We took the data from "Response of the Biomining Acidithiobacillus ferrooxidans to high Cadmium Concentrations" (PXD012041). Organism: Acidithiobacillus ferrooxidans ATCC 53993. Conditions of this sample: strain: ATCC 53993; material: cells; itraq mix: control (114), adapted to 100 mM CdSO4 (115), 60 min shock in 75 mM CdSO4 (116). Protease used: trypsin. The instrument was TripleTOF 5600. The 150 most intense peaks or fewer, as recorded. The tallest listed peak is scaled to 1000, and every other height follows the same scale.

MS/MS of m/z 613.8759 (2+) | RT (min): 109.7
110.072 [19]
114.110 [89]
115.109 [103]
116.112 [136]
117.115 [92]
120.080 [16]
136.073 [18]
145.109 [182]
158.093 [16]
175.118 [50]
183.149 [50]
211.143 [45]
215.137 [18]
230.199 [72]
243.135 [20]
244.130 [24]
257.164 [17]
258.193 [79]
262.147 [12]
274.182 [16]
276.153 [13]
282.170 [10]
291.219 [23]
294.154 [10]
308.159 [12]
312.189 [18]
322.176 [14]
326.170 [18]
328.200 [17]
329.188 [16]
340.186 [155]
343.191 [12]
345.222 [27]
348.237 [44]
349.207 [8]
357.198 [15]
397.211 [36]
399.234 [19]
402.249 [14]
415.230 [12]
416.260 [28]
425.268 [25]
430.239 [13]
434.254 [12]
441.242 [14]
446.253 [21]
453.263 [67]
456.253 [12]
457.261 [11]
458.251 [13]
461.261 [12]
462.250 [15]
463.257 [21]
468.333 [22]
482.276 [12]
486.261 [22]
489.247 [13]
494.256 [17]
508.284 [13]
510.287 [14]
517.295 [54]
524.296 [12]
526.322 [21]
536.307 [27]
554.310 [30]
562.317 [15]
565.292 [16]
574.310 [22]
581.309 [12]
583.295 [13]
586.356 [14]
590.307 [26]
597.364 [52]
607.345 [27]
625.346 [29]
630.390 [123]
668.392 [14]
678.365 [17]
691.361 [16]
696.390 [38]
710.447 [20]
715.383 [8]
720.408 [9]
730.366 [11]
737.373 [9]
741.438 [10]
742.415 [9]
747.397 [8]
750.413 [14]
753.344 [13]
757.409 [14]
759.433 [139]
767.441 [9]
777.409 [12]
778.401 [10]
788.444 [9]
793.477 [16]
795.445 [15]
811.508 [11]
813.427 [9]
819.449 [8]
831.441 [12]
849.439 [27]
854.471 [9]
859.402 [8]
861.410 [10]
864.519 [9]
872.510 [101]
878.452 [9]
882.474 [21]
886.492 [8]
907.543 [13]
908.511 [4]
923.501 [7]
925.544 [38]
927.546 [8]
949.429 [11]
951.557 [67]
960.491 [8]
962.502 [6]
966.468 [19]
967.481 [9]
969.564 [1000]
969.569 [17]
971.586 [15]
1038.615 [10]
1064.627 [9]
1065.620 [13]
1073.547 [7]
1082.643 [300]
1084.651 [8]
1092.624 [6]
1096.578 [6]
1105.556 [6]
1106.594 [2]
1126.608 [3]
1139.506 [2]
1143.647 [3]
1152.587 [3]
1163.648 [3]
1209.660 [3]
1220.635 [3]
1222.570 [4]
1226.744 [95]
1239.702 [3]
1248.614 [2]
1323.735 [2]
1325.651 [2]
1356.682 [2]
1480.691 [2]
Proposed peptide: (+144.10)-LPLEITAAVR
Reliability: 99%
PTMs: an iTRAQ 4-plex tag on the N-terminus; Elemental formula: C53[13C]3H99N14[15N]O15; Calculated mass: 1225.7516 Da; Precursor mass error: -11.7 ppm; Matched intensity: 36%; Cleavages seen: 9 of 9; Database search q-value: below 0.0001
Ion assignments:
tag reporter	114.110
tag reporter	115.109
tag reporter	116.112
tag reporter	117.115
cleaved tag	145.109
y1-NH3+	158.093
y1+	175.118
a1+	230.199
internal-TAA	244.130
y2-NH3+	257.164
b1+	258.193
y2+	274.182
internal-PLE-H2O	322.176
y3-NH3+	328.200
internal-PLE	340.186
y3+	345.222
y4-NH3+	399.234
y4+	416.260
internal-LEIT	457.261
b3+	468.333
b4+	597.364
y6+	630.390
b5+	710.447
y7-NH3+	742.415
y7+	759.433
b6-H2O+	793.477
b6+	811.508
b7-H2O+	864.519
y8+	872.510
y9-H2O+	951.557
y9+	969.569